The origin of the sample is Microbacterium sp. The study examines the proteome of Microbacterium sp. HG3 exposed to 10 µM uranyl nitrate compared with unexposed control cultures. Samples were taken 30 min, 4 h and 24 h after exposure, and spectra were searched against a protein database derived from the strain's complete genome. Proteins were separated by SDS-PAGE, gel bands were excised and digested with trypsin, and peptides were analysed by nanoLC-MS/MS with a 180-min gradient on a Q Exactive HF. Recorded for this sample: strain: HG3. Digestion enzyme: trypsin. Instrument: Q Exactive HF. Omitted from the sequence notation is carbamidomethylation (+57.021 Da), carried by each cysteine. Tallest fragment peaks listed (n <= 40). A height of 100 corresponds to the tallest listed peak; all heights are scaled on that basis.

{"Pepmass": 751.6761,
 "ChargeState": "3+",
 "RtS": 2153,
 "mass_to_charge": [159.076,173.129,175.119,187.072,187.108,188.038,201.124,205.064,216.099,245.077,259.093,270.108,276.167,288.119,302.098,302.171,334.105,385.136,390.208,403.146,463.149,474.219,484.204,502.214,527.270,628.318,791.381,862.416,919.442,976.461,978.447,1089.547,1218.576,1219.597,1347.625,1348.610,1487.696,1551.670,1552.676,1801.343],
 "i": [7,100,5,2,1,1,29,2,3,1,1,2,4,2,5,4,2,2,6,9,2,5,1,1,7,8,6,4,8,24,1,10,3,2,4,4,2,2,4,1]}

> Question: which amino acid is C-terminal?
Arginine [R].

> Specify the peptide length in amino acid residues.
It has 21 residues.

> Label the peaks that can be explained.
175.119 [y1], 276.167 [y2], 390.208 [y3], 527.270 [y4], 628.318 [y5], 791.381 [y6], 862.416 [y7], 919.442 [y8], 976.461 [y9], 1089.547 [y10], 1218.576 [y11], 1347.625 [y12], 1551.670 [y14], 201.124 [b2], 302.171 [b3], 1487.696 [y14-CH4SO], 173.129 [a2], 159.076 [int(TG)], 187.072 [int(GE)], 205.064 [int(GM[+15.9949])], 216.099 [int(NT)], 245.077 [int(ED)], 259.093 [int(EE)], 270.108 [int(TGE-H2O)], 288.119 [int(TGE)], 302.098 [int(GED)], 334.105 [int(GM[+15.9949]E)], 403.146 [int(TGED)], 463.149 [int(GM[+15.9949]EE)]

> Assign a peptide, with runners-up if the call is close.
TVTGEDVGM[+15.9949]EELGGAYTHNTR
Match probability: 0.99

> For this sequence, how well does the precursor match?
+2.2 ppm, based on a calculated m/z of 751.6745.

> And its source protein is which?
Acyl-CoA carboxylase subunit beta (PWF71_05670, A0AAJ5VDB9, Microbacterium maritypicum), residues 212 to 232; it is shared, with other genes numbering 2.

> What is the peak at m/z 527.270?
That's y4 at m/z 527.270, in other words the last 4 residues (HNTR), charge 1+.

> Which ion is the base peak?
The peak at m/z 173.129 comes from a2, that is, the first 2 residues (TV), charge 1+, minus CO.